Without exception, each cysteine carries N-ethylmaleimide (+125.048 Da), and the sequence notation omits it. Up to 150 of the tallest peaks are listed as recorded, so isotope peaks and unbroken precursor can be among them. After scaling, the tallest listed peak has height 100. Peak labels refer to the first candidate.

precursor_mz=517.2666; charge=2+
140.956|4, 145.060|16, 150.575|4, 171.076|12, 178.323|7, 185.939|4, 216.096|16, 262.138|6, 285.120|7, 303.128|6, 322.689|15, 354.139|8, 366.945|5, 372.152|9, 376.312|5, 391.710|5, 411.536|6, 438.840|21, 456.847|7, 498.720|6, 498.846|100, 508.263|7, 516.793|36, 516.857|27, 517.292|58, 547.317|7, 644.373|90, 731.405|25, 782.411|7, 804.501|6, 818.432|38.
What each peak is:
m/z 547.317: y5
m/z 644.373: y6 +P
m/z 322.689: y6(2+)
m/z 731.405: y7 +S
m/z 818.432: y8 +S
m/z 145.060: b2 +SG
m/z 216.096: b3 +A
m/z 303.128: b4 +S
m/z 285.120: b4-18
m/z 372.152: b5-18
m/z 508.263: p-18(2+)
Possible peptides:
1. SGASSPATSLR [confident]
Mods: none
Calculated mass: 1032.5200 Da
Error: -1.3 ppm
Matched intensity: 41%

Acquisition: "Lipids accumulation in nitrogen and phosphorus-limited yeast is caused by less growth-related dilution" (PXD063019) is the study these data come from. Species listed for the study: Yarrowia lipolytica and Rhodotorula toruloides. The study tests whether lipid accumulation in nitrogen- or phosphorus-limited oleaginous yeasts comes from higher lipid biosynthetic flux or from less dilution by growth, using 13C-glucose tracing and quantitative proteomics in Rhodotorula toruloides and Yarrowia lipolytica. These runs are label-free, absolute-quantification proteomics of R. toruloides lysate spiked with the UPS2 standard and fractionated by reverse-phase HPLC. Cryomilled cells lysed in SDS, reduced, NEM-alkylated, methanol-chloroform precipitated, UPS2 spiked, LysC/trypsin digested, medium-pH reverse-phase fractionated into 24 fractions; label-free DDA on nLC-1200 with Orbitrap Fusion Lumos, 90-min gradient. Recorded for this sample: strain: IFO0880; material: cells; method: label-free data-dependent acquisition, Orbitrap Fusion Lumos. Digested with trypsin. Fragmentation by HCD.